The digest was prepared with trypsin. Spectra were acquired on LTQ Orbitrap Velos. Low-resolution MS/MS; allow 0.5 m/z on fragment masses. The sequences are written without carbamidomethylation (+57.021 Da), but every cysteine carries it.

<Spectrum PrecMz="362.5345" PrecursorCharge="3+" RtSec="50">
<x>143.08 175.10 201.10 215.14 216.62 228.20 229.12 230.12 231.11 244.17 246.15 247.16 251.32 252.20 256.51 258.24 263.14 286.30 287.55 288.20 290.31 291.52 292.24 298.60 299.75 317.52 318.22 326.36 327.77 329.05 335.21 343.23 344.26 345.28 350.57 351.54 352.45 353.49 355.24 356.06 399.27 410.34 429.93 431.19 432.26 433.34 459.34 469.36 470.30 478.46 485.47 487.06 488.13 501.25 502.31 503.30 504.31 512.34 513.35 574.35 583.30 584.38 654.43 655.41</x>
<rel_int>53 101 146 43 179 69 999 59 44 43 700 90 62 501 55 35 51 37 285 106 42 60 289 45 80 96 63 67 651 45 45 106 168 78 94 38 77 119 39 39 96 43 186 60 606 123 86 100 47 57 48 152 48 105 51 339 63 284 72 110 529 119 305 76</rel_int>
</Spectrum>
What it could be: {"LADVLAAAN[Deamidated]AR": "98%"}
Formula: C46H80N14O16
Theoretical neutral mass: 1084.5877 Da
Error: -5.5 ppm
Intensity explained: 72%
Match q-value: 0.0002
Measured neutral mass: 1084.582 Da
Residues whose order the peaks leave open: A2-V4, A8-N9
Fragment matches: y1 175.10; y4^2+ 216.62; y2-18 228.20; y2-17 229.12; y2 246.15; y5^2+ 252.20; y6^2+ 287.55; b6^2+ 292.24; b7^2+ 327.77; y3-18 343.23; y7^2+ 344.26; b4 399.27; y4 432.26; y4 isotope 433.34; y10^2+ 487.06; y5 503.30; y5 isotope 504.31; b5 512.34; b5 isotope 513.35; y6 574.35; b6 583.30; b6 isotope 584.38; b7 654.43; b7 isotope 655.41